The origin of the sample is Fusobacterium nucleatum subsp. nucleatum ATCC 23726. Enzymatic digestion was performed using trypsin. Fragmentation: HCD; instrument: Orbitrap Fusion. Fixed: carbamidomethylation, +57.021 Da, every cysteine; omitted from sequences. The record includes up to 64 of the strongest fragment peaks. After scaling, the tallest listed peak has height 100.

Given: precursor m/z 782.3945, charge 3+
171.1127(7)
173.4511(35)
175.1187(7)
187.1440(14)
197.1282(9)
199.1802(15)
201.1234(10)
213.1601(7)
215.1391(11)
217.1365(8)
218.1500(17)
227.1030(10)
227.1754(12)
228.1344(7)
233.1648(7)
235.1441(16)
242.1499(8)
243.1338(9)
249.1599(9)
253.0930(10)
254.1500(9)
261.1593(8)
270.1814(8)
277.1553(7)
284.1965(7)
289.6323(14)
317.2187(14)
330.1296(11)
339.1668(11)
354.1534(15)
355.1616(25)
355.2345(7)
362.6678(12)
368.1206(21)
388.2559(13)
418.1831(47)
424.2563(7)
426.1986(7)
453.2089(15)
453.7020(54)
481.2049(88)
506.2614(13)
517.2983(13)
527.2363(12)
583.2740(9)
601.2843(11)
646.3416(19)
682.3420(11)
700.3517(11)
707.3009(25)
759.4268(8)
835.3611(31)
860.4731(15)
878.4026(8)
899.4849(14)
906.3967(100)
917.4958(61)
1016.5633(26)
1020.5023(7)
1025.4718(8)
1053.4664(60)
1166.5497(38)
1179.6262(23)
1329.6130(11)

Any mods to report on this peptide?
No, none to report.

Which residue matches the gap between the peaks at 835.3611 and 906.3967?
The match is alanine (A): gap 71.0356, residue mass 71.0371.

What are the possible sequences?
- HDDIPEQAFLYVGTIEEAVAK, probability 0.99

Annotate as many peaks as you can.
internal-AV	171.1127
internal-TI-CO	187.1440
internal-TI-H2O	197.1282
y2-NH3	201.1234
internal-TI	215.1391
y2	218.1500
internal-PE	227.1030
internal-FL-CO	233.1648
internal-AVA	242.1499
internal-IE	243.1338
internal-LY-CO	249.1599
b2	253.0930
internal-FL	261.1593
internal-LY	277.1553
b5 2+	289.6323
y3	317.2187
internal-EEA	330.1296
b6 2+	354.1534
internal-PEQ	355.1616
b3	368.1206
y4	388.2559
b7 2+	418.1831
internal-PEQA	426.1986
a4	453.2089
b8 2+	453.7020
b4	481.2049
y5	517.2983
b9 2+	527.2363
y6	646.3416
b6	707.3009
y7	759.4268
b7	835.3611
y8	860.4731
a8	878.4026
y9-H2O	899.4849
b8	906.3967
y9	917.4958
y10	1016.5633
a9	1025.4718
b9	1053.4664
b10	1166.5497
y11	1179.6262
b11	1329.6130

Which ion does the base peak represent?
m/z 906.3967 is assigned as b8, that is, the first 8 residues (HDDIPEQA), charge 1+.

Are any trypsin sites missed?
No missed cleavages.

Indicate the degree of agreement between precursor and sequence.
m/z calculated: 782.3935. Resulting error: +1.3 ppm.